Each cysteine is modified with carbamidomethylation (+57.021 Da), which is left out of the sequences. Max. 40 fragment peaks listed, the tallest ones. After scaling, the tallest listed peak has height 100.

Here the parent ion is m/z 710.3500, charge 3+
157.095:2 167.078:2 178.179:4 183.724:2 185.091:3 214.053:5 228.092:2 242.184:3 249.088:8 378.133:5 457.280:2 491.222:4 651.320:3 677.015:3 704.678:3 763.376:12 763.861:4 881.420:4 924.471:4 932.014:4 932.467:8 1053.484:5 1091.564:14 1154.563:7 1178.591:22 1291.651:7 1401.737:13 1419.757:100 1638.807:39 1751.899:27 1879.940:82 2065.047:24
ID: TM[+15.9949]ELIEELTEDKENYKK
Probability correct: 0.90
Theoretical neutral mass: 2128.0246 Da
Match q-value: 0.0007
Protein match: Heat shock protein 83 (Hsp83, P02828)
Protein's organism: Drosophila melanogaster
Neutral mass: 2128.028 Da
Ions assigned: 185.091 b2-CH4SO; 249.088 b2; 378.133 b3; 491.222 b4; 704.678 p-NH3 3+; 763.376 y12 2+; 924.471 y7; 932.467 y15-NH3 2+; 1154.563 y9; 1638.807 y13; 1751.899 y14

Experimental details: Organism of origin: Drosophila melanogaster. Experimental condition: strain: S2 cells; material: nuclear extract; extract: immunoprecipitation eluate. Proteins were cut into peptides with trypsin. Data acquired on Orbitrap Fusion Lumos.